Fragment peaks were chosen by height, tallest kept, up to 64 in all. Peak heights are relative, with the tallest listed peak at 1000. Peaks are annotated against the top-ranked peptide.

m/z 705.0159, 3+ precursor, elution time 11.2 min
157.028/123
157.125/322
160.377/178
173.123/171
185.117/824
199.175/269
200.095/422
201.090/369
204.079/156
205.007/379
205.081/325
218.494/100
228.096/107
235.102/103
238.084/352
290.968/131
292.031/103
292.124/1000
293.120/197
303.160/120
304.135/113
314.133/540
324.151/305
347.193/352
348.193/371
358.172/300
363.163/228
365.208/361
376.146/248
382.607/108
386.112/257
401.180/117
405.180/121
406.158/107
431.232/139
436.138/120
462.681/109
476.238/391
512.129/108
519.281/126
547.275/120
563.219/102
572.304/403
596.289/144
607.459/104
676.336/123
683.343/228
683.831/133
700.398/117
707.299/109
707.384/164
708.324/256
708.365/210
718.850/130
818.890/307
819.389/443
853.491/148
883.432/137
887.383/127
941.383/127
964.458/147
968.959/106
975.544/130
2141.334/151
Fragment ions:
347.193,y3 +EAK
572.304,y5 +PQ
700.398,y6 +K
975.544,y8 +FQ
596.289,y10^2 +TD
683.343,y12^2 +SS
718.850,y13^2 +A
818.890,y15^2 +AE
964.458,y17^2 +YQ
348.193,b3 +ALY
476.238,b4 +Q
547.275,b5 +A
676.336,b6 +E
819.389,b15^2
883.432,b16^2 +Q
363.163,internal-YQA
Potential peptides: {"ALYQAEASSTDFQKPQEAK as its M+1 isotope": 0.99}
Modified residues: none; Intensity explained: 26%; Measured neutral mass: 2112.026 Da (M+1 peak); Residues the ladder does not order: A1-L2, T10-D11, F12-Q13, E17-K19

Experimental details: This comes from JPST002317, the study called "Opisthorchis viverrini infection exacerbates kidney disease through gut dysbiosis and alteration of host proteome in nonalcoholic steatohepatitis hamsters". Digestion: trypsin.